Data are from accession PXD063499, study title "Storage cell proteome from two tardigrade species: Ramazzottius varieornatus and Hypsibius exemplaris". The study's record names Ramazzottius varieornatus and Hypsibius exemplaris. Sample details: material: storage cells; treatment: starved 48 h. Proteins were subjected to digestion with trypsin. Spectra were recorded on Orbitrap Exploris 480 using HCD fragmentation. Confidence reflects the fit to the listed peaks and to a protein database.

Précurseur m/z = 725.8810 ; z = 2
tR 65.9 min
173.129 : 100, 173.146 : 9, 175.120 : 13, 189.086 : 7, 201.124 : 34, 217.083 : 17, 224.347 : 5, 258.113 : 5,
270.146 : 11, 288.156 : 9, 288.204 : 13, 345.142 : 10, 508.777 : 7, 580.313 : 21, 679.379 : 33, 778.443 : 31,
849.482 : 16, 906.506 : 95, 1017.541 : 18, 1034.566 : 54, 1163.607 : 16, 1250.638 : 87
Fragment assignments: 175.120 (y1 +R) | 288.204 (y2 +I) | 580.313 (y4 +YE) | 679.379 (y5 +V) | 778.443 (y6 +V) | 849.482 (y7 +A) | 906.506 (y8 +G) | 1034.566 (y9 +Q) | 1163.607 (y10 +E) | 1250.638 (y11 +S) | 201.124 (b2 +TV) | 288.156 (b3 +S) | 1017.541 (y9-NH3) | 508.777 (y9-H2O++) | 270.146 (b3-H2O) | 173.129 (a2) | 189.086 (int(SE-CO)) | 217.083 (int(SE)) | 345.142 (int(SEQ))
Sequences that fit: {"TVSEQGAVVYEIR": "near certain"}
Mods: none
Calculated mass: 1449.7464 Da
Precursor mass error: +0.8 ppm
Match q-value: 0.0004
Taxon: Hypsibius exemplaris
Order taken from the database: T1-V2, Y10-E11